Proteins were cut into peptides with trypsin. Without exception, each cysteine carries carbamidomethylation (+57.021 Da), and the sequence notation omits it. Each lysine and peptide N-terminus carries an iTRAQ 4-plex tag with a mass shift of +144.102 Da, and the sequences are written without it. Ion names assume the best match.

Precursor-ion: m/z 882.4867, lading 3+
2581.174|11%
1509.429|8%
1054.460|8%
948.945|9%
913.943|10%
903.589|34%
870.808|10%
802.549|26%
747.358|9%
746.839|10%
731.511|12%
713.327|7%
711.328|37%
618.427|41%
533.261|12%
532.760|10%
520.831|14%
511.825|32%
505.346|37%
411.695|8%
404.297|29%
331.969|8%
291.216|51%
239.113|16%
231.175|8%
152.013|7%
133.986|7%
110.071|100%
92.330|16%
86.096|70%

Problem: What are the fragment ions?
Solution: y1 +K at 291.216 | y2 +L at 404.297 | y3 +T at 505.346 | y4 +L at 618.427 | y5 +I at 731.511 | y6 +A at 802.549 | y7 +T at 903.589 | y8++ +H at 520.831 | b5++ at 411.695 | b7++ +LE at 532.760 | b10++ +LED at 711.328 | y8-H2O++ at 511.825 | b14-NH3++ at 913.943 | HT internal at 239.113 | immonium L/I at 86.096 | immonium H at 110.071 | b7++ M+1 at 533.261

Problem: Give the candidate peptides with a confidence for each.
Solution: RYNEDLELEDAIHTAILTLK (99%)

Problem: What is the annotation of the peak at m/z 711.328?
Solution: m/z 711.328 is b10++: the first 10 residues (RYNEDLELED), charge 2+.

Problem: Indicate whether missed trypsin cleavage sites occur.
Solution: 1, on the C-terminal side of R1.

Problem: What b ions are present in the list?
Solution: b5, b7 and b10.